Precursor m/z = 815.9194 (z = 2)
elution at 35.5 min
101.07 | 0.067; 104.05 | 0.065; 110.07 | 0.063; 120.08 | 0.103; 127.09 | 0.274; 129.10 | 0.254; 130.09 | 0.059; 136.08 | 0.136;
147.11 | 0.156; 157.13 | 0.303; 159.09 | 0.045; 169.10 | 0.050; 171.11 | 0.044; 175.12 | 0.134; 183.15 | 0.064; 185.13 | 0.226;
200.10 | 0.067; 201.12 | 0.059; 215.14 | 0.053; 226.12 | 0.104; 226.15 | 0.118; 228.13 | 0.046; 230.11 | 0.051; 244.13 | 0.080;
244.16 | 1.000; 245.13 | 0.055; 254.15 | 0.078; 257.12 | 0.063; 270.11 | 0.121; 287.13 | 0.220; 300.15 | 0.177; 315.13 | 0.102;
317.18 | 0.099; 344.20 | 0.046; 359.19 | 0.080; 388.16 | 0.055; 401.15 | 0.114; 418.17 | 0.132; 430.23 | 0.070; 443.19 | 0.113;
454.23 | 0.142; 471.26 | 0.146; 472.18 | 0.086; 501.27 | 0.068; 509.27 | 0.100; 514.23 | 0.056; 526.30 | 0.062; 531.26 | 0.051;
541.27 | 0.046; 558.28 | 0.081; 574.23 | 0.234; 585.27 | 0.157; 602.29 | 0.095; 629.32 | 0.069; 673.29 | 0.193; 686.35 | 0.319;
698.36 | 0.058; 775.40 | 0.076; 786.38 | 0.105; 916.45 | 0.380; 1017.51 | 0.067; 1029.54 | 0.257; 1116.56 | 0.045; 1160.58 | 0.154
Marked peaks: 147.11 y1, 244.16 y2, 359.19 y3, 430.23 y4, 558.28 y5, 629.32 y6, 686.35 y7, 916.45 y9, 1029.54 y10, 1160.58 y11, 185.13 b2, 300.15 b3, 471.26 b4, 602.29 b5, 129.10 y1-H2O, 130.09 y1-NH3, 226.15 y2-H2O, 454.23 b4-NH3, 585.27 b5-NH3, 698.36 b6-NH3, 157.13 a2, 200.10 internal-AQ, 245.13 internal-MI, 257.12 internal-GAQ, 287.13 internal-DK[Carbamyl], 315.13 internal-QAD, 344.20 internal-MIV, 388.16 internal-MGAQ, 418.17 internal-DK[Carbamyl]M, 531.26 internal-IDK[Carbamyl]M, 101.07 immonium Q, 104.05 immonium M
Peptide candidates:
1. AIDK[Carbamyl]MIVMGAQADPK: 0.90
Mods: carbamylation on K4
Monoisotopic mass: 1629.8218 Da
Mass error: +1.5 ppm
Matched intensity: 64%
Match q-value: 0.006
From protein: Peridinin-chlorophyll a-binding protein (PCP, A0A2U8YM09)
Location: 96-110
Residues the ladder does not order: A1-I2, V7-M8

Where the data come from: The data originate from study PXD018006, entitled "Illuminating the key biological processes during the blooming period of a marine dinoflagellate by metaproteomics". Sample: Prorocentrum donghaiense. Digestion enzyme: trypsin. The instrument in this experiment was Q Exactive HF; ions were fragmented by HCD.